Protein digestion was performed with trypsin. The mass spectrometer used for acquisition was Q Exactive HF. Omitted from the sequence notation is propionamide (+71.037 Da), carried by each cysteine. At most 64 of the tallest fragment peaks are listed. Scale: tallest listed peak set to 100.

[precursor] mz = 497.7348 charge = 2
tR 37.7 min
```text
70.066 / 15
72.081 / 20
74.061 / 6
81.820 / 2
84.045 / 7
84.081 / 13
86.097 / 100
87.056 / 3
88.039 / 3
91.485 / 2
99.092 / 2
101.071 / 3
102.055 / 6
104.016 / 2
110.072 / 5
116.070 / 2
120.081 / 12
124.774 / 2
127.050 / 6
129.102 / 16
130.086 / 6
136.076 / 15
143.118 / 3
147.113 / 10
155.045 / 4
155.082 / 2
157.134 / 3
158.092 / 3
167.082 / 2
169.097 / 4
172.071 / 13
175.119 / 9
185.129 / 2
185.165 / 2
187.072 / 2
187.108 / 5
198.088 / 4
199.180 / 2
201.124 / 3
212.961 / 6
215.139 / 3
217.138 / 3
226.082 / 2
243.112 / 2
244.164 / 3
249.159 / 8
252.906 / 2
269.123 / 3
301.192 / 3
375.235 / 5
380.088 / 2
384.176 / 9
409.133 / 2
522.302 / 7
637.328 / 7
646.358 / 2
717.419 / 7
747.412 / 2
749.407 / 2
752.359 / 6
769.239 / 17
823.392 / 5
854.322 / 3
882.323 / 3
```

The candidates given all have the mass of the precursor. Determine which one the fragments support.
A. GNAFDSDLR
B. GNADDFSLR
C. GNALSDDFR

GNADDFSLR, choice B. Matched fragment ions of the b and y series: 5 for A, 8 for B and 5 for C.

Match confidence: 0.99
Peak identities: 86.097 is imm. L/I, 87.056 is imm. N, 88.039 is imm. D, 120.081 is imm. F, 155.045 is b(2)-NH3, 158.092 is y(1)-NH3, 172.071 is b(2), 175.119 is y(1), 187.072 is AD internal, 201.124 is SL internal, 226.082 is b(3)-NH3, 243.112 is b(3), 375.235 is y(3), 522.302 is y(4), 637.328 is y(5), 752.359 is y(6), 823.392 is y(7)